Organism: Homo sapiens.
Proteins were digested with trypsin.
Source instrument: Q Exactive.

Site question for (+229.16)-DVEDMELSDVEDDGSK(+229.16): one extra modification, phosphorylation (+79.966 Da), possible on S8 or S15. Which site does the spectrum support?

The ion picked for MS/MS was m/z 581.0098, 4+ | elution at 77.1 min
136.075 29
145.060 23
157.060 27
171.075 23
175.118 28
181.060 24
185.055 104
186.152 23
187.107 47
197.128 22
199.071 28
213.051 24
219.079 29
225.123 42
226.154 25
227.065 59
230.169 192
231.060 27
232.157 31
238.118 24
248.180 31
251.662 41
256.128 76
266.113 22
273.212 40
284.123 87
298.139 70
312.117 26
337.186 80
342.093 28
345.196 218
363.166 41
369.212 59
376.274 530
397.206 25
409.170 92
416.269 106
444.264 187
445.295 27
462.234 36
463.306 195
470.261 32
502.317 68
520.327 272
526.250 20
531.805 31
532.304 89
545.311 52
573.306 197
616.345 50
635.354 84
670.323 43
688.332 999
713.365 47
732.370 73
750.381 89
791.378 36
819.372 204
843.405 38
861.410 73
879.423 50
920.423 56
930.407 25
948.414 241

S8 carries the modification: (+229.16)-DVEDMELS(+79.97)DVEDDGSK(+229.16). Putting the modification on S8 matches y2 at 463.306, y3 at 520.327 and y5 at 750.381; putting it on S15 does not.

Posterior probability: 0.99
Ion assignments: 376.27 = y1, 463.31 = y2, 232.16 = y2++, 520.33 = y3, 635.35 = y4, 750.38 = y5, 879.42 = y6, 345.20 = b1, 444.26 = b2, 573.31 = b3, 688.33 = b4, 819.37 = b5, 948.41 = b6, 445.30 = y2-H2O, 502.32 = y3-H2O, 251.66 = y3-H2O++, 732.37 = y5-H2O, 861.41 = y6-H2O, 670.32 = b4-H2O, 930.41 = b6-H2O, 416.27 = a2, 545.31 = a3, 791.38 = a5, 920.42 = a6, 145.06 = int(GS), 231.06 = int(DD), 230.17 = cleaved tag